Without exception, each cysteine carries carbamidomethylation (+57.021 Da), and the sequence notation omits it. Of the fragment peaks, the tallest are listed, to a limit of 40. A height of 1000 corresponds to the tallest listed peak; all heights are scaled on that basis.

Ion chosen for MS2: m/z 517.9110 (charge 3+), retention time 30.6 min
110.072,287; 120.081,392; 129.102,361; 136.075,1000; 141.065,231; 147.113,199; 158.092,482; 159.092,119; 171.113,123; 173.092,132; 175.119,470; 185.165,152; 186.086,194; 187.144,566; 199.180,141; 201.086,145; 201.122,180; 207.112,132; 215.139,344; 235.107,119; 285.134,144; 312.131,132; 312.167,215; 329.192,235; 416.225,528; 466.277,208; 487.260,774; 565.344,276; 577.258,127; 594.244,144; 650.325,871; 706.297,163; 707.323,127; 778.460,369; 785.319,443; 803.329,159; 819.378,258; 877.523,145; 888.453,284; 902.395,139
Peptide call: HFDGTTGSVYASPGR, firm
Molecular formula: C67H98N20O23 | Monoisotopic mass: 1550.7114 Da | Precursor error: -0.1 ppm | Bonds covered: 7 of 14 | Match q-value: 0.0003 | Precursor neutral mass: 1550.711 Da
Peak annotations:
| m/z | ion |
|---|---|
| 110.072 | imm. H |
| 120.081 | imm. F |
| 136.075 | imm. Y |
| 158.092 | y1-NH3 |
| 175.119 | y1 |
| 207.112 | internal YA-CO |
| 235.107 | internal YA |
| 285.134 | b2 |
| 312.167 | y3-NH3 |
| 329.192 | y3 |
| 416.225 | y4 |
| 487.260 | y5 |
| 650.325 | y6 |
| 785.319 | b8-H2O |
| 803.329 | b8 |
| 902.395 | b9 |
Probably co-isolated: NAENDEVNVVYKR, 3+, precursor 517.26. Ions: b2 186.086, y3 466.277, y4 565.344, y6 778.460, y7 877.523

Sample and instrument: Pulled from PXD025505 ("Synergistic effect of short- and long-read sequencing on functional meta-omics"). Sample conditions: organism: human gut metagenome; material: feces; clinical group: healthy; extract: protein fraction from sequential DNA/RNA/protein extraction, in-gel tryptic digest. Cleaved with trypsin. The experiment used Q Exactive HF as its mass spectrometer.